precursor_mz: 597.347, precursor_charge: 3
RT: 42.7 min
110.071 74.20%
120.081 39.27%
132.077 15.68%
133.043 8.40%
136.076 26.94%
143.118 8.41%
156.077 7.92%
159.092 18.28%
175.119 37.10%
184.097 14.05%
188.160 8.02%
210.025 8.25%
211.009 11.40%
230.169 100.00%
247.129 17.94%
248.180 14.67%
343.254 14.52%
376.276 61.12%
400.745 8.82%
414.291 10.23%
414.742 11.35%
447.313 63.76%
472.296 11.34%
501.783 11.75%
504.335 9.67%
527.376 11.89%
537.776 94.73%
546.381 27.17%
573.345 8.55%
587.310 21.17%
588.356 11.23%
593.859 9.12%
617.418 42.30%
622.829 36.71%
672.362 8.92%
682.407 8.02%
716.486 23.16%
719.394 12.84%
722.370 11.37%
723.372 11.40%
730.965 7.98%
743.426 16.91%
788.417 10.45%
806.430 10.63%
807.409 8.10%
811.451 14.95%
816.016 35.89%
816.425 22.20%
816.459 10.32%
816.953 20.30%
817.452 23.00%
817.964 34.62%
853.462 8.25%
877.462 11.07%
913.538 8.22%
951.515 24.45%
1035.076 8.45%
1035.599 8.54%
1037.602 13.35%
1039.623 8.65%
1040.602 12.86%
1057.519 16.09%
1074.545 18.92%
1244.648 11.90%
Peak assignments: 230.169 tag ion, 343.254 b(1), 376.276 y(1), 414.291 b(2), 414.742 b(5) 2+, 447.313 y(2), 537.776 b(7) 2+, 546.381 y(3), 587.310 b(8) 2+, 617.418 y(4), 622.829 b(9) 2+, 672.362 b(10) 2+, 682.407 b(4)-NH3, 716.486 y(5), 811.451 b(5)-NH3, 1057.519 b(7)-NH3, 1074.545 b(7), 1244.648 b(9)
Putative peptide: [TMT6plex]-LAREEMDVAVAK[TMT6plex] 99%
PTMs: a TMT 6/10/11-plex tag on the N-terminus and a TMT 6/10/11-plex tag on K12
Monoisotopic mass: 1789.0173 Da
Cleavages seen: 8 of 11
Protein match: Bifunctional coenzyme A synthase (Coasy, Q9DBL7)
Position in protein: 450-461
Residues whose order the peaks leave open: R3-E5, M6-D7

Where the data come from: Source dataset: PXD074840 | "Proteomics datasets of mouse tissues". This sample is of Mus musculus origin. Sample conditions: strain: C57BL/6N; sex: male and female mixed in TMT set. Protease for the digest: trypsin. Recorded with HCD fragmentation (instrument: Orbitrap Exploris 240).